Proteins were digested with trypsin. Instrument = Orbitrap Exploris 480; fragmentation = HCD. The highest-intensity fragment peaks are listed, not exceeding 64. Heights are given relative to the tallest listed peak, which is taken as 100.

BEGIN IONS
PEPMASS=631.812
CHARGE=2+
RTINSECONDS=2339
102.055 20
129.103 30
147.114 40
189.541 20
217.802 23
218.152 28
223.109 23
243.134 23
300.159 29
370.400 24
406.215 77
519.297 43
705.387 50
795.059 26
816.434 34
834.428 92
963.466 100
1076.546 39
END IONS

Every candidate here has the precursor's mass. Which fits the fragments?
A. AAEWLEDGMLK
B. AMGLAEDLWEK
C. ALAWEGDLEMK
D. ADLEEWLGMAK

D, that is, ADLEEWLGMAK. Matched b and y fragment ions: 1 for A, 1 for B, 1 for C and 9 for D.

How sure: 99%
What each peak is: imm. E 102.055, y1-H2O 129.103, y1 147.114, y2 218.152, int LE 243.134, b3 300.159, y4 406.215, y5 519.297, y6 705.387, y7 834.428, y8 963.466, y9 1076.546